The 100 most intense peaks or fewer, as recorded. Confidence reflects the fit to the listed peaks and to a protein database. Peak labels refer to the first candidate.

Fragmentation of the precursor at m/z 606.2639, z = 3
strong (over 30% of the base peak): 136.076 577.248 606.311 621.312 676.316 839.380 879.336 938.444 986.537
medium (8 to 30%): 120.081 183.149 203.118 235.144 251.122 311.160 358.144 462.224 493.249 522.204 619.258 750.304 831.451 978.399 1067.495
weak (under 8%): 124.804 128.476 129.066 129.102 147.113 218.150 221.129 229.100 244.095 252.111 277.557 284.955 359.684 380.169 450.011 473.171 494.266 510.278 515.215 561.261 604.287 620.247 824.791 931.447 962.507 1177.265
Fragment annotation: 147.113 -> y1+ +K, 218.150 -> y2+ +A, 462.224 -> y4+ +DE, 577.248 -> y5+ +D, 676.316 -> y6+ +V, 839.380 -> y7+ +Y, 938.444 -> y8+ +V, 1067.495 -> y9+ +E, 522.204 -> b4+, 619.258 -> b5+ +P, 750.304 -> b6+ +M, 879.336 -> b7+ +E, 978.399 -> b8+ +V, 129.102 -> y1-H2O+, 251.122 -> a2+, 229.100 -> PM internal, 244.095 -> QD internal, 358.144 -> PME internal, 473.171 -> DPME internal, 120.081 -> F immonium, 136.076 -> Y immonium
Putative peptide: FMQDPMEVYVDDEAK [0.99]
Modified residues: none | Chemical formula: C79H117N17O28S2 | Monoisotopic mass: 1815.7695 Da | Mass error: +0.2 ppm | Explained intensity: 54% | Cleavages seen: 10 of 14 | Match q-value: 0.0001 | From protein: RNA helicase (LOC118274820, A0A2H1VKS8) | Protein positions: 240-254 | Taxon: Spodoptera frugiperda | Neutral mass: 1815.770 Da | Order taken from the database: F1-D4, D12-E13

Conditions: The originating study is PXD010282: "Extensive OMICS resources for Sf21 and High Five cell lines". Species listed for the study: Spodoptera frugiperda and Trichoplusia ni. Digestion: trypsin. Where isotope peaks gave a fragment's charge, it was converted to its singly charged m/z.